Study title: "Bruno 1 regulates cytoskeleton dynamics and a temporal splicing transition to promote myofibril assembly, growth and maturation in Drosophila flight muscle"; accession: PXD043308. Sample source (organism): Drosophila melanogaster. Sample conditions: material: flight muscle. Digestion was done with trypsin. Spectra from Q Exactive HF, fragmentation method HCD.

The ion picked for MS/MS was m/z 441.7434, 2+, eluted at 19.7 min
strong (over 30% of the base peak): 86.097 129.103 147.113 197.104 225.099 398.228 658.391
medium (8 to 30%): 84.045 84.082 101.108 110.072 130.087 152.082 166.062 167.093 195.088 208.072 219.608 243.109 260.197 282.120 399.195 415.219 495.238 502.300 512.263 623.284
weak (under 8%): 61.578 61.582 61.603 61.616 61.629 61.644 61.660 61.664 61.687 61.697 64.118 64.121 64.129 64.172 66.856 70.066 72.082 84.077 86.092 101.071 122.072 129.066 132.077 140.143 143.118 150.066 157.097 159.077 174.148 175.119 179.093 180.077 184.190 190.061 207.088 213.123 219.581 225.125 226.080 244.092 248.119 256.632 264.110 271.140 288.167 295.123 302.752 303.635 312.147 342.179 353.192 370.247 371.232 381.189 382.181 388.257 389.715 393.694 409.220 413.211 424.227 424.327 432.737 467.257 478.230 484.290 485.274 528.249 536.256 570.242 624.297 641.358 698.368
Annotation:
- y1, 147.113
- y2, 260.197
- y3, 388.257
- y4, 502.300
- y6, 658.391
- y7^2+, 398.228
- b2, 225.099
- b3, 282.120
- b4, 381.189
- b5^2+, 248.119
- b6^2+, 312.147
- y1-H2O, 129.103
- y1-NH3, 130.087
- y3-H2O, 370.247
- y3-NH3, 371.232
- y4-H2O, 484.290
- y4-NH3, 485.274
- y6-NH3, 641.358
- y7-NH3^2+, 389.715
- b2-H2O, 207.088
- b3-H2O, 264.110
- b6-NH3^2+, 303.635
- a2, 197.104
- a4, 353.192
- p-H2O^2+, 432.737
- int GV, 157.097
- int HG-CO, 167.093
- int HG, 195.088
- int NQ, 243.109
- int GVN, 271.140
- int VNQ, 342.179
- Imm-V, 72.082
- Imm-Q-NH3, 84.045
- Imm-K-NH3, 84.082
- Imm-L/I, 86.097
- Imm-Q, 101.071
- Imm-K, 101.108
- Imm-H, 110.072
Top candidate: SHGVNQLK 0.99
Molecular formula: C37H63N13O12
Calculated mass: 881.4719 Da
Error: +0.4 ppm
Matched intensity: 68%
Backbone bonds with an ion: 7 of 7
Organism: Drosophila melanogaster
Neutral mass: 881.472 Da
Order not fixed by the main ion series: none